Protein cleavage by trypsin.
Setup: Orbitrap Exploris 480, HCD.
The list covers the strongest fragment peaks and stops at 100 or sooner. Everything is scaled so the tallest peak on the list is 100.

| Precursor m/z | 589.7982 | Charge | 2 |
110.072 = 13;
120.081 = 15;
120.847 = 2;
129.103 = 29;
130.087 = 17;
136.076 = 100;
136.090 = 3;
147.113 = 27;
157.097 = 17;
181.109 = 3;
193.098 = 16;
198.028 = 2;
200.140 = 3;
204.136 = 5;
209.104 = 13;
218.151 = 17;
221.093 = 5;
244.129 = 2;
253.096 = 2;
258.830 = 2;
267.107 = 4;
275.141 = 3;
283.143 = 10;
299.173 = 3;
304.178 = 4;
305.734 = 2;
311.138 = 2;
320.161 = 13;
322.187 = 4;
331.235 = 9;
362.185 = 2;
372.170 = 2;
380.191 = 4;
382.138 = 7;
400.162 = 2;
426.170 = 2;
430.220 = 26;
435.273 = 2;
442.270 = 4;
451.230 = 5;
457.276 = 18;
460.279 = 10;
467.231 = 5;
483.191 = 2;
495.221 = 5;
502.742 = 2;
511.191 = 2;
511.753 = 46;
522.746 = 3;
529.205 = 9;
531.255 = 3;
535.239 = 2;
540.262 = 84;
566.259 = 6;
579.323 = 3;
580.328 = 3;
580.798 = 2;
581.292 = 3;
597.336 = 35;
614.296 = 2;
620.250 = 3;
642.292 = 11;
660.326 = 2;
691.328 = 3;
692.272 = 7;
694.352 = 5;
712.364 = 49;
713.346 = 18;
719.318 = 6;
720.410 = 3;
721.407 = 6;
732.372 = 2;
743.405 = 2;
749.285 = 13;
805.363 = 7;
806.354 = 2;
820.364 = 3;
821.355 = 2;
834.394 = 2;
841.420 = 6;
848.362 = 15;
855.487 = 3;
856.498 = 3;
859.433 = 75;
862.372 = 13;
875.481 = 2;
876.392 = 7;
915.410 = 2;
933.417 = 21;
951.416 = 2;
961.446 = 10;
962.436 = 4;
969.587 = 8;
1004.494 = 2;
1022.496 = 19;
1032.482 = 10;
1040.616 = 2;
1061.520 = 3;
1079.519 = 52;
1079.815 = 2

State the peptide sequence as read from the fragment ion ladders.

The uncharged mass of the precursor at m/z 589.7982 (2+) is 1177.582 Da.

y fragments, read from the C-terminus, starting with one water and one proton (19.018):
y1 147.113: +128.095 = K
y2 218.151: +71.038 = A
y3 331.235: +113.084 = L/I
y4 460.279: +129.044 = E
y5 597.336: +137.057 = H
y6 712.364: +115.028 = D
y7 859.433: +147.069 = F
y8 1022.496: +163.063 = Y
y9 1079.519: +57.023 = G
Remainder from the last y ion to MH+: 99.07 = V

b fragments, read from the N-terminus, starting with one proton (1.007):
b? 157.097: +156.090 = possibly R, or G + V
b? 320.161: +163.064 = Y
b? 467.231: +147.070 = F
b? 719.318: +252.087 = possibly D + H
b? 848.362: +129.044 = E
b? 961.446: +113.084 = L/I
b? 1032.482: +71.036 = A
Between the last b ion and the whole peptide (MH+ - H2O): 128.10 = K

We match the spectrum to VGYFDHELAK, calculated mass 1177.577 Da. Telling L from I takes more than these masses.

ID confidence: very strong
Explained peaks:
* 147.113 = y1
* 218.151 = y2
* 331.235 = y3
* 460.279 = y4
* 597.336 = y5
* 299.173 = y5(2+)
* 712.364 = y6
* 859.433 = y7
* 430.220 = y7(2+)
* 1022.496 = y8
* 511.753 = y8(2+)
* 1079.519 = y9
* 540.262 = y9(2+)
* 157.097 = b2
* 320.161 = b3
* 467.231 = b4
* 719.318 = b6
* 848.362 = b7
* 961.446 = b8
* 1032.482 = b9
* 130.087 = y1-17
* 200.140 = y2-18
* 442.270 = y4-18
* 579.323 = y5-18
* 694.352 = y6-18
* 841.420 = y7-18
* 1004.494 = y8-18
* 502.742 = y8-18(2+)
* 531.255 = y9-18(2+)
* 129.103 = a2
* 820.364 = a7
* 580.798 = precursor-18(2+)
* 193.098 = internal GY-28
* 221.093 = internal GY
* 253.096 = internal DH
* 283.143 = internal YF-28
* 311.138 = internal YF
* 362.185 = internal HEL-18
* 380.191 = internal HEL
* 382.138 = internal DHE
* 400.162 = internal FDH
* 426.170 = internal YFD
* 451.230 = internal HELA
* 483.191 = internal GYFD
* 495.221 = internal DHEL
* 529.205 = internal FDHE
* 110.072 = imm(H)
* 120.081 = imm(F)
* 136.076 = imm(Y)
Another precursor seems to contribute: HALLLGDPGVGK [z=2] - y2 204.136, b2 209.104, b3 322.187, b4 435.273, y5 457.276, b7 720.410